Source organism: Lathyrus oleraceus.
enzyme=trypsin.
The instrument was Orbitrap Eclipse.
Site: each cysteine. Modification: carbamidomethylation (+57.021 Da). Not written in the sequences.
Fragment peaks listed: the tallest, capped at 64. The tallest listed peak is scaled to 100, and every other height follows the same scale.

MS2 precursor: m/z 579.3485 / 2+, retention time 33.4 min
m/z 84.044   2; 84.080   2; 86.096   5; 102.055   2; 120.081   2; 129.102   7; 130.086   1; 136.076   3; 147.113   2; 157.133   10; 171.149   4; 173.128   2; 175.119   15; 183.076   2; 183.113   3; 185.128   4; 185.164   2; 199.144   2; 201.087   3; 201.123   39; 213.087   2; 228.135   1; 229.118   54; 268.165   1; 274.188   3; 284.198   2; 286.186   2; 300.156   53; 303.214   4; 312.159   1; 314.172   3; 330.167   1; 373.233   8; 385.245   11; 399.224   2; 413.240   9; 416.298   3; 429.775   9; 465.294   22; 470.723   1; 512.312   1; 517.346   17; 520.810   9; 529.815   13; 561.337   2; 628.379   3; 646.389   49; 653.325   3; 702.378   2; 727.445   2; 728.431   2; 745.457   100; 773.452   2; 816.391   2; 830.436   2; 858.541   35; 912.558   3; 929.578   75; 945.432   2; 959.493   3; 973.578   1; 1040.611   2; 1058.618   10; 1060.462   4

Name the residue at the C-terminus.
R, that is, arginine.

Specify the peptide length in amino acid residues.
Length: 10 residues.

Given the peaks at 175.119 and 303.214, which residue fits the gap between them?
Between the peaks lies a gap of 128.095, matching lysine (K), for which the residue mass is 128.095.

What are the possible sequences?
1. VEAIVETIKR, very strong

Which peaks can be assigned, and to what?
imm(E-H2O)	84.044
imm(K-NH3)	84.080
imm(L/I)	86.096
imm(E)	102.055
internal-AI-CO	157.133
y1	175.119
internal-EA-H2O	183.076
internal-AI	185.128
internal-EA	201.087
a2	201.123
b2	229.118
internal-AIV	284.198
y2-NH3	286.186
b3	300.156
y2	303.214
internal-EAI	314.172
internal-VET	330.167
y6^2+	373.233
a4	385.245
b4	413.240
y3	416.298
y7^2+	429.775
y8^2+	465.294
b5	512.312
y4	517.346
y9-H2O^2+	520.810
y9^2+	529.815
y5-H2O	628.379
y5	646.389
y6-H2O	727.445
y6-NH3	728.431
y6	745.457
y7	858.541
y8-NH3	912.558
y8	929.578
y9-H2O	1040.611
y9	1058.618

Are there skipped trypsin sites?
Yes: after K9 (1 in all).

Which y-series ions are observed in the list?
y1, y2, y3, y4, y5, y6, y7, y8 and y9.